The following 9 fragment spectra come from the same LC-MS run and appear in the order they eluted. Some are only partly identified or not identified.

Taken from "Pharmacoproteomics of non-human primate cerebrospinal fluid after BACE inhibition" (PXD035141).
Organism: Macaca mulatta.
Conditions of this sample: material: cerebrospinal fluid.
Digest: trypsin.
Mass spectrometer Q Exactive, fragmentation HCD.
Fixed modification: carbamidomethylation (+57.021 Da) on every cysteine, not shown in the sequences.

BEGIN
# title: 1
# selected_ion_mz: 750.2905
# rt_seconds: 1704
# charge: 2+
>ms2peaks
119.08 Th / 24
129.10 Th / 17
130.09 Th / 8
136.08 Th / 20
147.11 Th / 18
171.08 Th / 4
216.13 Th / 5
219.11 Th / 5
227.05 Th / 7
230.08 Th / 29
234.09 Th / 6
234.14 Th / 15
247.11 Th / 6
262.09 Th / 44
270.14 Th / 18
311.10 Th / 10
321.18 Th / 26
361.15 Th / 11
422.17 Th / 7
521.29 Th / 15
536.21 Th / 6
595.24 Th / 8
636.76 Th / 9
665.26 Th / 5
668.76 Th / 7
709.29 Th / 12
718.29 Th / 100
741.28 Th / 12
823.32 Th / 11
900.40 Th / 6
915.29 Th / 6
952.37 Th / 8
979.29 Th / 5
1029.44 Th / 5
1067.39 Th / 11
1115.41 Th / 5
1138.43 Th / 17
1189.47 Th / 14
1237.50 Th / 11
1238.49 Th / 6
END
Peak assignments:
mz,ion
147.11,y1
234.14,y2
321.18,y3
521.29,y5
900.40,y8
1029.44,y9
1189.47,y10
595.24,y10(2+)
668.76,y11(2+)
311.10,b2
979.29,b7
129.10,y1-H2O
130.09,y1-NH3
216.13,y2-H2O
636.76,y11-CH4SO(2+)
247.11,b2-CH4SO
915.29,b7-CH4SO
1115.41,b9-CH4SO
718.29,p-CH4SO(2+)
741.28,p-H2O(2+)
136.08,immonium Y
Match: YM[+15.9949]CENQDSISSK and a sodium ion in place of a proton (+21.982 Da), position not fixed by the fragments
Probability correct: 0.90

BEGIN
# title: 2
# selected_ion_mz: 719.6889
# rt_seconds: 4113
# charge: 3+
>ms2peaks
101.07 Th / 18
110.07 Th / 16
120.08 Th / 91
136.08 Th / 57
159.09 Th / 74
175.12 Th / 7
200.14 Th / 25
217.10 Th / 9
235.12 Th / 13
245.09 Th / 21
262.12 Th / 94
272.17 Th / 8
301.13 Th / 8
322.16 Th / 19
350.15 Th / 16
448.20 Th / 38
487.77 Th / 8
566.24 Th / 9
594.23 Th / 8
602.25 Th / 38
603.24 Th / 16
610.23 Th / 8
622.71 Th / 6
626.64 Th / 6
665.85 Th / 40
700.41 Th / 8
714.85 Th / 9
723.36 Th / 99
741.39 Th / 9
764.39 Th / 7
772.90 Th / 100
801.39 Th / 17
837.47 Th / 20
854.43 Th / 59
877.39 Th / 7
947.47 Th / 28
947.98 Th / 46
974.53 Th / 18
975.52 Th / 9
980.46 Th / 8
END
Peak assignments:
mz,ion
175.12,y1
272.17,y2
700.41,y6
837.47,y7
974.53,y8
487.77,y8(2+)
665.85,y12(2+)
723.36,y13(2+)
772.90,y14(2+)
854.43,y15(2+)
947.47,y16(2+)
262.12,b2
448.20,b3
714.85,y13-NH3(2+)
764.39,y14-NH3(2+)
245.09,b2-NH3
594.23,b4-NH3
301.13,int. NW
322.16,int. WY-CO
350.15,int. WY
101.07,immonium Q
110.07,immonium H
120.08,immonium F
136.08,immonium Y
159.09,immonium W
947.98,y16(2+) 13C
Match: FNWYVN[+0.9840]GAEVHHAQTKPR as its M+2 isotope
Probability correct: 0.90
Mods: deamidation on N6 | Formula: C98H139N29O27

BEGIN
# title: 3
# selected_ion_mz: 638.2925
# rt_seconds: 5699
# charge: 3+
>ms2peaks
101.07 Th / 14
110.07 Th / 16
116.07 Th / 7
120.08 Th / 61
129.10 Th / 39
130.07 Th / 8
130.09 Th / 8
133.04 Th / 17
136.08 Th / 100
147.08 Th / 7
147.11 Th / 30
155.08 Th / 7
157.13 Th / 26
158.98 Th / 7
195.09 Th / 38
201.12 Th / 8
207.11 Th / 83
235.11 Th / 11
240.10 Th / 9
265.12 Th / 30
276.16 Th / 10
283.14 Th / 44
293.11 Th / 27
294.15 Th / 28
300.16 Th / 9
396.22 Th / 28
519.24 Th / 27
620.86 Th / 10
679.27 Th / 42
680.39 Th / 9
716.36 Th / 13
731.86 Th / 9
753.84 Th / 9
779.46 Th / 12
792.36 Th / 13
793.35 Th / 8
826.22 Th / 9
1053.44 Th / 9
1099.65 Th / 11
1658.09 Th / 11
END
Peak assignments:
mz,ion
147.11,y1
276.16,y2
519.24,y5
679.27,y6
792.36,y7
1053.44,y9
235.11,b2
129.10,y1-H2O
130.09,y1-NH3
130.07,y2-NH3(2+)
753.84,y13-NH3(2+)
207.11,a2
155.08,int. PG
283.14,int. PGQ
396.22,int. PGQI
101.07,immonium Q
133.04,immonium C(cam)
136.08,immonium Y
Match: AYPGQITQNM[+15.9949]LCAGDEK as its M+1 isotope
Probability correct: 0.80
Other possibilities: AYP[+15.9949]GQITQNMLCAGDEK as its M+1 isotope - 0.10
From protein: Kallikrein-6 isoform A preproprotein (KLK6, F6XIP4)

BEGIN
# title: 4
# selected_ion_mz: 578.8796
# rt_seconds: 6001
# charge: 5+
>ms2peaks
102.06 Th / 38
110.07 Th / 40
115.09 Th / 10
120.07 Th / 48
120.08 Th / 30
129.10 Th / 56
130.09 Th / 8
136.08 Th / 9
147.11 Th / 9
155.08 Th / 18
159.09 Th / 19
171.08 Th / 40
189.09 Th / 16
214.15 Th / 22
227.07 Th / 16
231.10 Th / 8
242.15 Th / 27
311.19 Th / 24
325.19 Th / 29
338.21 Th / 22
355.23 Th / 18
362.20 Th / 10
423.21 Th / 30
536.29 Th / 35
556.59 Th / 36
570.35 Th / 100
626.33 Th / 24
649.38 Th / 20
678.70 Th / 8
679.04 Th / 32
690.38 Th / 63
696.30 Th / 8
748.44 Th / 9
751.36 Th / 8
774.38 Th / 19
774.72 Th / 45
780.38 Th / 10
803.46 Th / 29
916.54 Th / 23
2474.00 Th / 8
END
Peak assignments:
mz,ion
120.07,y1
423.21,b3
536.29,b4
649.38,b5
325.19,b5(2+)
748.44,b6
751.36,b20(3+)
780.38,b21(3+)
189.09,y2-H2O
102.06,a1
110.07,immonium H
120.08,immonium F
Match: ERHIIVACEGSPHVPVHFDASVEDST as its M+2 isotope
Probability correct: 0.90
Mods: only the fixed ones | Formula: C124H190N36O42S | From protein: Ribonuclease pancreatic (RNASE1, Q8SPN5)

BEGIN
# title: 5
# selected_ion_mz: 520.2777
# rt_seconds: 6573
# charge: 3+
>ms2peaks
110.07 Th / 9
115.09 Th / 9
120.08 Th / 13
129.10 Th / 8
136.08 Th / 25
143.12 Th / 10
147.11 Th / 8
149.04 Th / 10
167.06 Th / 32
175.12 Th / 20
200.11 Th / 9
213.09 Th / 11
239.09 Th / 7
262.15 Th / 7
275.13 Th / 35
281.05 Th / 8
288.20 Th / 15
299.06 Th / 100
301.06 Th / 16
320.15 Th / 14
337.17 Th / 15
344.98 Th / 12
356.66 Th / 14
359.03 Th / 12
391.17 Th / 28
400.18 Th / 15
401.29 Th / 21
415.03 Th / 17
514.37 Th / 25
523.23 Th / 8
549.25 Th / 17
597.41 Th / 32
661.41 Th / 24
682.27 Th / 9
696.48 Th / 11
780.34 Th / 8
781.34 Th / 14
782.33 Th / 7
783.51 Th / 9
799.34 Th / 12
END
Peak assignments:
mz,ion
175.12,y1
288.20,y2
401.29,y3
514.37,y4
661.41,y5
200.11,b1
337.17,b2
549.25,b4
275.13,b4(2+)
356.66,b5(2+)
799.34,b6
400.18,b6(2+)
523.23,b8(2+)
597.41,y5-CH4SO
696.48,y6-CH4SO
783.51,y7-CH4SO
320.15,b2-NH3
781.34,b6-H2O
391.17,b6-H2O(2+)
213.09,int. PD
110.07,immonium H
136.08,immonium Y
Match: [+43.0058]-RHPDYSVM[+15.9949]LLLR
Probability correct: 0.90
Mods: carbamylation on the N-terminus and oxidation on M8 | Formula: C68H111N21O19S

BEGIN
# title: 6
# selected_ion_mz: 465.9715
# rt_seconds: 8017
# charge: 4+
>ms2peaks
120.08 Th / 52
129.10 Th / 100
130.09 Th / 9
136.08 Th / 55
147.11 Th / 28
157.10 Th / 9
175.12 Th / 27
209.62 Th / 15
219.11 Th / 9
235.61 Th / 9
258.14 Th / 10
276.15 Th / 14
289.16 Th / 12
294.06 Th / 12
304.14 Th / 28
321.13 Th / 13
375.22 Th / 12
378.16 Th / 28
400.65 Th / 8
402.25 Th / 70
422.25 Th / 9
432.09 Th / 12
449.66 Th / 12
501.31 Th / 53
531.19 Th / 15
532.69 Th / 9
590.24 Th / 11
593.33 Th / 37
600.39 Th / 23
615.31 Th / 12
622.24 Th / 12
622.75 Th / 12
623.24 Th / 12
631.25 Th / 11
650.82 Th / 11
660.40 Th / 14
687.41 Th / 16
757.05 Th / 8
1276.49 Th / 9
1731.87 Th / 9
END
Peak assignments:
mz,ion
175.12,y1
289.16,y2
402.25,y3
501.31,y4
600.39,y5
687.41,y6
615.31,y10(2+)
650.82,y11(2+)
304.14,b2
449.66,b7(2+)
531.19,b8(2+)
631.25,b10(2+)
622.24,b10-H2O(2+)
622.75,b10-NH3(2+)
276.15,a2
136.08,immonium Y
Match: RM[+15.9949]PCAEDYLSVVLNR with a sodium ion in place of a proton (+21.982 Da); the site is not settled
Probability correct: 0.90

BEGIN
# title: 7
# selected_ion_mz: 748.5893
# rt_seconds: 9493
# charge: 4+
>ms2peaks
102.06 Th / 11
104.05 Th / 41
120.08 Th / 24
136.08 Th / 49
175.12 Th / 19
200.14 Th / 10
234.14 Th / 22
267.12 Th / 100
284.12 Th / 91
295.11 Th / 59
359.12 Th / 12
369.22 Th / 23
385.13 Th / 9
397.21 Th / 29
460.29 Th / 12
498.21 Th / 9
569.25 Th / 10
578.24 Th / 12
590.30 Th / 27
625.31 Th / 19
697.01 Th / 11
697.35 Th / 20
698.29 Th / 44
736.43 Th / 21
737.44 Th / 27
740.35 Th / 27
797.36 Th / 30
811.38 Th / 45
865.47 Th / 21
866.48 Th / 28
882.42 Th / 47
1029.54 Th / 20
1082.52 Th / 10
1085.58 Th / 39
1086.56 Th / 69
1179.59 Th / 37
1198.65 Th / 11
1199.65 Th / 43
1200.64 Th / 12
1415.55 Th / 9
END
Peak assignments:
mz,ion
234.14,y2
625.31,y5
740.35,y6
811.38,y7
882.42,y8
1179.59,y11
590.30,y11(2+)
385.13,b3
498.21,b4
569.25,b5
698.29,b6
797.36,b7
578.24,b10(2+)
1415.55,b12
284.12,int. PAD
359.12,int. END
369.22,int. PSLA
397.21,int. PADL
102.06,immonium E
104.05,immonium M
136.08,immonium Y
Match: SHCLAEVENDEMPADLPSLAADYVESK as its M+1 isotope
Probability correct: 0.98
Mods: only the fixed ones | Formula: C126H196N32O48S2

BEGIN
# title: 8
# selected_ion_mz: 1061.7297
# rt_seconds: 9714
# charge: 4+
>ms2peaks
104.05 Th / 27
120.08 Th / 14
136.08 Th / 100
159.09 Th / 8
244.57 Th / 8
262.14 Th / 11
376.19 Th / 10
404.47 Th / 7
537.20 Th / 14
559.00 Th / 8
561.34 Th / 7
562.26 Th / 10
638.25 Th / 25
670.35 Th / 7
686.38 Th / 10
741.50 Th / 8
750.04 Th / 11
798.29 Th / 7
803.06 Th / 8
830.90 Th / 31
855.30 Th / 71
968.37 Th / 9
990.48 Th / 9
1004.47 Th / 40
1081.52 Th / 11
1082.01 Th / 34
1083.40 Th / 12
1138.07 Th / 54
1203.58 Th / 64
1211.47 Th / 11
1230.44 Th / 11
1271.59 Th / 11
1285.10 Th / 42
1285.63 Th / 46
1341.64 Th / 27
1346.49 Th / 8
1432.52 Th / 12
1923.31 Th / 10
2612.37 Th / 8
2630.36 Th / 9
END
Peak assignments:
mz,ion
262.14,y2
537.20,y4
638.25,y5
798.29,y6
855.30,y7
968.37,y8
1083.40,y9
1432.52,y12
830.90,b14(2+)
1004.47,b17(2+)
1081.52,b19(2+)
1138.07,b20(2+)
1203.58,b21(2+)
1285.10,b22(2+)
1341.64,b23(2+)
104.05,immonium M
120.08,immonium F
136.08,immonium Y
1082.01,b19(2+) 13C
Match: TNTFRPTMPEEVTRPSYPGIMYLQSDFDLGCTCDDK as its M+2 isotope
Probability correct: 0.90
Mods: only the fixed ones | Formula: C182H277N47O62S4 | From protein: Autotaxin (ENPP2, F6YGP1)

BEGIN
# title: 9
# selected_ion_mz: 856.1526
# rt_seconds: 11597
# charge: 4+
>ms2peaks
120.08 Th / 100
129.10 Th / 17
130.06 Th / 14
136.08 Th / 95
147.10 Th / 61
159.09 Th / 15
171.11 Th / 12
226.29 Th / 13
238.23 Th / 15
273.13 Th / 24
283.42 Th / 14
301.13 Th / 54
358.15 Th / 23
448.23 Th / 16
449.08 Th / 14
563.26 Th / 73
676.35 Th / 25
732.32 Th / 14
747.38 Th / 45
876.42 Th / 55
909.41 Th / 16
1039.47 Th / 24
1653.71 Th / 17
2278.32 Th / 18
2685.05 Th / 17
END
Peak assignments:
mz,ion
448.23,y3
563.26,y4
676.35,y5
747.38,y6
876.42,y7
1039.47,y8
301.13,b2
358.15,b3
273.13,a2
171.11,int. LG
120.08,immonium F
136.08,immonium Y
159.09,immonium W
Match: NWGVSVYADKPETTEEQLGEFYEALDCLR as its M+2 isotope
Probability correct: 0.90
Mods: only the fixed ones | Formula: C151H223N37O52S